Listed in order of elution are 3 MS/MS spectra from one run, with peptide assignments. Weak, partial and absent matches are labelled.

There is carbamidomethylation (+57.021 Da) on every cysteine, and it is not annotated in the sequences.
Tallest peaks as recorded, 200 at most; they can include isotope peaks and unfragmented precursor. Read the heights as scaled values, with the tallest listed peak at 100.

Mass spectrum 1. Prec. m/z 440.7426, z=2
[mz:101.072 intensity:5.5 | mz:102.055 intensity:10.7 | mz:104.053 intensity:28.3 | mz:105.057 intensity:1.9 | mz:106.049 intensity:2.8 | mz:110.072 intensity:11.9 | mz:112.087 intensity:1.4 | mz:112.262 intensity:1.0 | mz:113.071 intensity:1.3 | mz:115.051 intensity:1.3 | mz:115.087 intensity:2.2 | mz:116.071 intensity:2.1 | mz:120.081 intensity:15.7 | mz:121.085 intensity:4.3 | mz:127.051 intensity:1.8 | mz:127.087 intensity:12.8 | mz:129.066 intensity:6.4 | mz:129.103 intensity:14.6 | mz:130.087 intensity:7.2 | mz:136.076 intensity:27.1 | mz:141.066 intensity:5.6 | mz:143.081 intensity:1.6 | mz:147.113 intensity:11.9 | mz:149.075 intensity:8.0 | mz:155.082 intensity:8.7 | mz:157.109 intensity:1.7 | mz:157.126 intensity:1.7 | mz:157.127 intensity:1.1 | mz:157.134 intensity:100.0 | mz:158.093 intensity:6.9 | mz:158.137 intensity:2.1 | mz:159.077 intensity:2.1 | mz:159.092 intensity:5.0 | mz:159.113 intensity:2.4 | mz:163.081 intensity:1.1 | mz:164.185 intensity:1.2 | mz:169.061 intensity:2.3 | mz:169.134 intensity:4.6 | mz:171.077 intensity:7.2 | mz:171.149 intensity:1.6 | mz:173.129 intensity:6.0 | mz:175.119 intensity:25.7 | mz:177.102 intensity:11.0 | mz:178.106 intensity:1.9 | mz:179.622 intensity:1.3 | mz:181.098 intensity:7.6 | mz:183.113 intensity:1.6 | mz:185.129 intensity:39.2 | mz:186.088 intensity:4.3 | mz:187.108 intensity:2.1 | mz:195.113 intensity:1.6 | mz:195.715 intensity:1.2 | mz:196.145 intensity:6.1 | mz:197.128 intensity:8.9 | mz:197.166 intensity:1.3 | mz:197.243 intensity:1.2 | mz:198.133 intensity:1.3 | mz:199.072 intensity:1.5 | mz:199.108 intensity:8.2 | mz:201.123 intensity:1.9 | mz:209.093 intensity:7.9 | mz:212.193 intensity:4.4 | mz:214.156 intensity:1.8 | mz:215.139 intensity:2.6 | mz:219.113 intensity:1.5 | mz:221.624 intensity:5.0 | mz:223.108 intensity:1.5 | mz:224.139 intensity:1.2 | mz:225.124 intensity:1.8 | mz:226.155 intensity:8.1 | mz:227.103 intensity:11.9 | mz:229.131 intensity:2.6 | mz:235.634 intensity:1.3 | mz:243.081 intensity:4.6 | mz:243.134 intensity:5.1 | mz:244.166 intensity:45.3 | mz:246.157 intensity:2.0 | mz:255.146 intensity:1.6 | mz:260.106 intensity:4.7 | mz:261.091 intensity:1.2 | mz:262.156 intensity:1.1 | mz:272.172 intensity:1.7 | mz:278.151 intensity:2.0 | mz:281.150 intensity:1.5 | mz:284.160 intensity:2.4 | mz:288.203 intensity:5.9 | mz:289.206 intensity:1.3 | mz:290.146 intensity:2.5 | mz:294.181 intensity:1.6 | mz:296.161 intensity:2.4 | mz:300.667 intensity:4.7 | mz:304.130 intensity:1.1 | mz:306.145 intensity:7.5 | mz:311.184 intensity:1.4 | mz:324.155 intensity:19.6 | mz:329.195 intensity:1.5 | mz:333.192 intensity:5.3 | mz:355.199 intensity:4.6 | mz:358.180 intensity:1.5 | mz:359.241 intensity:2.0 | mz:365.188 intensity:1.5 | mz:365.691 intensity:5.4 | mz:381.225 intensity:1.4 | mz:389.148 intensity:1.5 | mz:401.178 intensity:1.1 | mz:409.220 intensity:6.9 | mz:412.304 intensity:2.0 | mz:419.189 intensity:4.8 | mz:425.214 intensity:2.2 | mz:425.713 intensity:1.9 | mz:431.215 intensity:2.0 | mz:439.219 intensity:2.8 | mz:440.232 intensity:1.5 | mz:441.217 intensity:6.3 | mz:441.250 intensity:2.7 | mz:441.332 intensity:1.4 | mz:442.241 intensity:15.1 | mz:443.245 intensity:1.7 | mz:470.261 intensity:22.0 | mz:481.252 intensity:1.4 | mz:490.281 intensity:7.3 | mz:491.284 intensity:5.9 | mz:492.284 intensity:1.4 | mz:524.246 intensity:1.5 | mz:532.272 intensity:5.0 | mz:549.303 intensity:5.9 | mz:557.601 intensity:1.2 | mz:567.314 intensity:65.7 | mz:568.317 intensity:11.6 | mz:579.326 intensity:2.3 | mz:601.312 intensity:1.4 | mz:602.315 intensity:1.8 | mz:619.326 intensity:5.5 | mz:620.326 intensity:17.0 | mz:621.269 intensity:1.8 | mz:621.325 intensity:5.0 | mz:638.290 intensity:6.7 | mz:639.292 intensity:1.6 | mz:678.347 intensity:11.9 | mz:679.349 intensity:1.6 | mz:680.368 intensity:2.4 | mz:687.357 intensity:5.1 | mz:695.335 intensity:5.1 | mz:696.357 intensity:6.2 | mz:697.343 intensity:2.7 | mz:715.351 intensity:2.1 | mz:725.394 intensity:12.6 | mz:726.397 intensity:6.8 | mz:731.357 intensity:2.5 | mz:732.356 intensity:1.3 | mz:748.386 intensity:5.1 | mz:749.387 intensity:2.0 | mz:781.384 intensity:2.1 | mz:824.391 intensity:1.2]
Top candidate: ALEPPEPK
Conf.: 98%
Marked peaks:
* 147.113 = y1
* 244.166 = y2
* 470.261 = y4
* 235.634 = y4 2+
* 567.314 = y5
* 284.160 = y5 2+
* 696.357 = y6
* 185.129 = b2
* 129.103 = y1-H2O
* 130.087 = y1-NH3
* 226.155 = y2-H2O
* 355.199 = y3-H2O
* 549.303 = y5-H2O
* 678.347 = y6-H2O
* 296.161 = b3-H2O
* 157.134 = a2
* 306.145 = int EPP-H2O
* 324.155 = int EPP
* 102.055 = imm(E)
* 158.137 = a2 isotope
* 568.317 = y5 isotope
* 679.349 = y6-H2O isotope

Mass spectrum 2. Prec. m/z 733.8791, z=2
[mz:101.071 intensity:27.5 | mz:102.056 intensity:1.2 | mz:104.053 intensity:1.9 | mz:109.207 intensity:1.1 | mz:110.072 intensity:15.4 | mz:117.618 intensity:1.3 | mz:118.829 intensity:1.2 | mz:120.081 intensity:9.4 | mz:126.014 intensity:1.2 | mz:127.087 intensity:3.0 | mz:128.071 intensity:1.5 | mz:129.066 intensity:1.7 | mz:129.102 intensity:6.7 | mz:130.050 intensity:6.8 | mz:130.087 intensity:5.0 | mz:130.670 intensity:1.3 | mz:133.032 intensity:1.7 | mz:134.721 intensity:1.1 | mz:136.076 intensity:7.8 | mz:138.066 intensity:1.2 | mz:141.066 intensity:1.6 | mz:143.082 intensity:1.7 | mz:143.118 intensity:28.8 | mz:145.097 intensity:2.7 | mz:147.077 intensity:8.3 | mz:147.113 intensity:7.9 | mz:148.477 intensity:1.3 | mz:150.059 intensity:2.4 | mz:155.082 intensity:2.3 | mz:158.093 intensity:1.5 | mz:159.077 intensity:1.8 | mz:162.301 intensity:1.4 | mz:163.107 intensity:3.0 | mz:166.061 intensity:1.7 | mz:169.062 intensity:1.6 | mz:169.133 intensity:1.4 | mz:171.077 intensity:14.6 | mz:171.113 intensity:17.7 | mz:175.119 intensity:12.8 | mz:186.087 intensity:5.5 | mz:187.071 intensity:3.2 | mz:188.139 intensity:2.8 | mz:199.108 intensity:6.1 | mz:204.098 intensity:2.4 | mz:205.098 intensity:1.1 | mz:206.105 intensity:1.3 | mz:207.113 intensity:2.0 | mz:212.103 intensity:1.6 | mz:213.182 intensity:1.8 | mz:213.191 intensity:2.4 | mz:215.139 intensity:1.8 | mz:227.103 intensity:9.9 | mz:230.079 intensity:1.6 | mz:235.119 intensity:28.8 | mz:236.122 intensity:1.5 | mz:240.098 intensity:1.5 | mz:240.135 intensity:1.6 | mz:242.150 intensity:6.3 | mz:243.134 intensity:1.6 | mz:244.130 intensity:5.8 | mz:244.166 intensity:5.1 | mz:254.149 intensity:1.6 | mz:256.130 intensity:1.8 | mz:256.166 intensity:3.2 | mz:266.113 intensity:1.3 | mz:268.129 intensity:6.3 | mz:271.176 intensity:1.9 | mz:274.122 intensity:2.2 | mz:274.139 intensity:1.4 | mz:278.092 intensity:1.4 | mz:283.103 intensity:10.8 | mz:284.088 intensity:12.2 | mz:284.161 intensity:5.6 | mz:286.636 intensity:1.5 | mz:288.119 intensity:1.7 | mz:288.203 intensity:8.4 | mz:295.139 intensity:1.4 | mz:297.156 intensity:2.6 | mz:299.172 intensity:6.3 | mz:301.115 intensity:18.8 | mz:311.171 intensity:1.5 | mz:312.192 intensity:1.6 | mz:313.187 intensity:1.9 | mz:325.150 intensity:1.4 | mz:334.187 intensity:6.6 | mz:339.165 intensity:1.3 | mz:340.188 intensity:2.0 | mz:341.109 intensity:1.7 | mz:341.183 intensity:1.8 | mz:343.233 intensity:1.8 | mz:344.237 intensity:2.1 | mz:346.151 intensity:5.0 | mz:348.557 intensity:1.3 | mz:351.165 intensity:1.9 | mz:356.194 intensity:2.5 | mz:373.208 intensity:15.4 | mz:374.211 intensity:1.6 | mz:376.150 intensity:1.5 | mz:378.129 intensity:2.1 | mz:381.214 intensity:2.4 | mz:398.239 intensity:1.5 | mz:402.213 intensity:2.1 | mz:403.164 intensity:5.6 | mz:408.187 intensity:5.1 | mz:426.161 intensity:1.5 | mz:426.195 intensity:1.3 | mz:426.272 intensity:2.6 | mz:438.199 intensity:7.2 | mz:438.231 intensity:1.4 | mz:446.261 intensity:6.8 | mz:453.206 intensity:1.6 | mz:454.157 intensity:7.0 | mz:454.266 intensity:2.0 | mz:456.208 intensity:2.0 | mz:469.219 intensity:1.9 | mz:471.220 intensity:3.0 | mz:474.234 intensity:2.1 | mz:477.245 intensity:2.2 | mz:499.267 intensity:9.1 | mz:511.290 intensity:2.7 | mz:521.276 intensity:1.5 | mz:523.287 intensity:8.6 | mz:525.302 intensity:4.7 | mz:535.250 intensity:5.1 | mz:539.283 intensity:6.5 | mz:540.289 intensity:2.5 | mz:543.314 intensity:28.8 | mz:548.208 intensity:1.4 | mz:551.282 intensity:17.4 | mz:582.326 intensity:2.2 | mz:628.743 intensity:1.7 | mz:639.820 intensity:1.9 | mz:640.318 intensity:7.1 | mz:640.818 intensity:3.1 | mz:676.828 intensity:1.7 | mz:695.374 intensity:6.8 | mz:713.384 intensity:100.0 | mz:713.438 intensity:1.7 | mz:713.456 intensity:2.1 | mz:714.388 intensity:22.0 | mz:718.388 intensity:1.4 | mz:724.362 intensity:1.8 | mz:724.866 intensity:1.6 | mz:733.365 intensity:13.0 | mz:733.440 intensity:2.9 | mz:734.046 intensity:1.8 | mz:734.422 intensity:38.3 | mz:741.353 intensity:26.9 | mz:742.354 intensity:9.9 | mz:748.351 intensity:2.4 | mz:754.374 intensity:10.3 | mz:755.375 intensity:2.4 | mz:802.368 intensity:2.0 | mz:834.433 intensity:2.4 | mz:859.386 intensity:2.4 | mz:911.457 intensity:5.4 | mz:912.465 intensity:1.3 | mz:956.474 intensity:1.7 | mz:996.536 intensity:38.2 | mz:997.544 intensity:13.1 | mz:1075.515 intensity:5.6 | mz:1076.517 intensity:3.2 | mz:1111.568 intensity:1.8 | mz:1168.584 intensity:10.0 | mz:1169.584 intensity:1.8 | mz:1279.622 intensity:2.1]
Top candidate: GLQGDP[Oxidation]GIP[Oxidation]GP[Oxidation]P[Oxidation]GIK
Conf.: 70%
Runners-up: none of these - 30%
Marked peaks:
* 147.113 = y1
* 543.314 = y5
* 713.384 = y7
* 996.536 = y10
* 1111.568 = y11
* 1168.584 = y12
* 171.113 = b2
* 299.172 = b3
* 356.194 = b4
* 471.220 = b5
* 754.374 = b8
* 129.102 = y1-H2O
* 130.087 = y1-NH3
* 1279.622 = y13-NH3
* 639.820 = y13-H2O 2+
* 640.318 = y13-NH3 2+
* 339.165 = b4-NH3
* 453.206 = b5-H2O
* 143.118 = a2
* 271.176 = a3
* 284.161 = int P[Oxidation]GI
* 301.115 = int QGD
* 341.183 = int GIP[Oxidation]G
* 101.071 = imm(Q)
* 640.818 = y13-NH3 2+ isotope
* 714.388 = y7 isotope
* 755.375 = b8 isotope
* 997.544 = y10 isotope
* 1169.584 = y12 isotope

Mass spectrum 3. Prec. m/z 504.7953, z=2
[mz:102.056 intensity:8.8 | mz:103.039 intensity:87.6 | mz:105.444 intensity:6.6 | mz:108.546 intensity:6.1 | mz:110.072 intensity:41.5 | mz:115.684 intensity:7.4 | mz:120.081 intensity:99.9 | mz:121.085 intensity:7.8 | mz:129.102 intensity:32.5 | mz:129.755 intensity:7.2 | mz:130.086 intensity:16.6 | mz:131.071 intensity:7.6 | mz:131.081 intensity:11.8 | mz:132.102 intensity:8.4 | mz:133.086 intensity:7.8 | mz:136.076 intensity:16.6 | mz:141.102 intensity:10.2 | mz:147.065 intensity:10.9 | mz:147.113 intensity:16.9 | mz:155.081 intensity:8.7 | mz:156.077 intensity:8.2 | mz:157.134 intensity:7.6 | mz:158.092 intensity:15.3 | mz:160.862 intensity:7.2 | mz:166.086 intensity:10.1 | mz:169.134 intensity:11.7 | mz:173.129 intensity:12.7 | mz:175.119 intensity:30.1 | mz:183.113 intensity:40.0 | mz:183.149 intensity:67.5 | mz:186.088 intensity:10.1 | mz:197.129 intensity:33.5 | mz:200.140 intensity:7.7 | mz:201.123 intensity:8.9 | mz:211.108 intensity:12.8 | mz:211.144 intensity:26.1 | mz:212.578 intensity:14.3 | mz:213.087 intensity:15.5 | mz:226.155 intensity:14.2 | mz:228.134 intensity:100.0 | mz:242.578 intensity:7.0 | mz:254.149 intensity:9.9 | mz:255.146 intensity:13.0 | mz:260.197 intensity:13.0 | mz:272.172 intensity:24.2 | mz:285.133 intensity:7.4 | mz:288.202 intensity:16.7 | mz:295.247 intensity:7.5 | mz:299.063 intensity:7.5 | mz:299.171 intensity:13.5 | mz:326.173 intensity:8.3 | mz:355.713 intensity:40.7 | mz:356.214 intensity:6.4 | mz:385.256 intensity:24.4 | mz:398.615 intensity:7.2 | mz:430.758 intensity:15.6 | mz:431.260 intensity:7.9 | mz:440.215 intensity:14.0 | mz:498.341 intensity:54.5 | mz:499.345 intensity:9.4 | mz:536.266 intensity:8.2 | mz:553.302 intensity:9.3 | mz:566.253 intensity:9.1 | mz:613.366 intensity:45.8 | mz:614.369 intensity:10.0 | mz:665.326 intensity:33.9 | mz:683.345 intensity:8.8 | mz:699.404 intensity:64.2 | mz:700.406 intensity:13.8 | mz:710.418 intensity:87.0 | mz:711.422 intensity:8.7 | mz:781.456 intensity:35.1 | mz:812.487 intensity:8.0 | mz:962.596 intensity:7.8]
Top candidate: LNAPDILPR
Conf.: 99%
Marked peaks:
* 175.119 = y1
* 272.172 = y2
* 385.256 = y3
* 498.341 = y4
* 613.366 = y5
* 710.418 = y6
* 355.713 = y6 2+
* 781.456 = y7
* 228.134 = b2
* 299.171 = b3
* 158.092 = y1-NH3
* 255.146 = y2-NH3
* 211.108 = b2-NH3
* 200.140 = a2
* 326.173 = int PDI
* 356.214 = y6 2+ isotope
* 499.345 = y4 isotope
* 614.369 = y5 isotope
* 711.422 = y6 isotope

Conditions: The sample is from Homo sapiens. Label-free quantitative proteomics of microvessels isolated from human brain samples to measure drug-metabolizing enzymes, transporters and other proteins for use in physiologically based pharmacokinetic models. The samples are individual donor brains. Recorded for this sample: material: brain microvessels; extract: tryptic peptides (FASP). The digestion used trypsin. Measured on Q Exactive HF (HCD).